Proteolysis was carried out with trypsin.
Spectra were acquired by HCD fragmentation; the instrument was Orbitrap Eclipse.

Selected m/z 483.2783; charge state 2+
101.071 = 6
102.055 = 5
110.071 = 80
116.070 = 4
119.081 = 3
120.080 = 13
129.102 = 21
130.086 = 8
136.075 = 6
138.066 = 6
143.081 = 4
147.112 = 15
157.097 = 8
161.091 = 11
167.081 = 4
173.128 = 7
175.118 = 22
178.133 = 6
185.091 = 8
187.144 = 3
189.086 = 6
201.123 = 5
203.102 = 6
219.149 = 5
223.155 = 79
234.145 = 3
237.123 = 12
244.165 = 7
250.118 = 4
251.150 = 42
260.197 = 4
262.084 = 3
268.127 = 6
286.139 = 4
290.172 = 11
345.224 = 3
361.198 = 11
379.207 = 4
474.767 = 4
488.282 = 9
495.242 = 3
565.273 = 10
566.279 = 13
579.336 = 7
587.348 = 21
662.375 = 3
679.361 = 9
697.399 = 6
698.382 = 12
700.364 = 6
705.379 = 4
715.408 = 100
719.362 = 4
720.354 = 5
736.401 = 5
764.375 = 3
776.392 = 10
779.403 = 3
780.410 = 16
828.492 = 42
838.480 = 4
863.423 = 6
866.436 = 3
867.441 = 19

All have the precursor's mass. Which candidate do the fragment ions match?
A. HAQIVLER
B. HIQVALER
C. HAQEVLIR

It's B: HIQVALER. Matches among the b and y ions: 2 for A, 7 for B and 3 for C.

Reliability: near certain
Fragment matches: y1 = 175.118; y4 = 488.282; y5 = 587.348; y6 = 715.408; y7 = 828.492; b2 = 251.150; b3 = 379.207; y6-H2O = 697.399; y6-NH3 = 698.382; b3-H2O = 361.198; a2 = 223.155; precursor-NH3++ = 474.767; immonium Q = 101.071; immonium E = 102.055; immonium H = 110.071